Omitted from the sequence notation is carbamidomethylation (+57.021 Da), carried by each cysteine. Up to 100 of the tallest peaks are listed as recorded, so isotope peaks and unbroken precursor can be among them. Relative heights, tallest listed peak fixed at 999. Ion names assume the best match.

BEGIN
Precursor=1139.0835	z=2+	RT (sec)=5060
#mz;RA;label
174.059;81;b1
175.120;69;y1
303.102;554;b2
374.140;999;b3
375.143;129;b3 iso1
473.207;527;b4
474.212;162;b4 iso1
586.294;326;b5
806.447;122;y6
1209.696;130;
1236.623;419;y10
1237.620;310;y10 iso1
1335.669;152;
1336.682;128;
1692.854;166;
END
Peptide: [+42.0106]-MEAVLNELVSVEDLKNFER [near certain]
Modifications: acetylation on the N-terminus; Chemical formula: C99H161N25O34S; Calculated monoisotopic mass: 2276.1358 Da; Precursor error: +7.3 ppm; Share of listed intensity explained: 87%; Bonds covered: 8 of 18; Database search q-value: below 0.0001; Taxon: Mus musculus; Observed mass: 2276.152 Da

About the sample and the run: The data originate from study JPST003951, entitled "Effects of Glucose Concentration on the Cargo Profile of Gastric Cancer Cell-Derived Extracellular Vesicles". The sample was obtained from Mus musculus. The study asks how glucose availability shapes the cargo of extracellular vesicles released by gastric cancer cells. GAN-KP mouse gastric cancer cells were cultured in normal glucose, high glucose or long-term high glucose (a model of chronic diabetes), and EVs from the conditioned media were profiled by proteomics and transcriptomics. Experimental condition: strain: GAN-KP gastric cancer cells; material: extracellular vesicles from conditioned medium. Proteins were digested with trypsin. The instrument in this experiment was Q Exactive.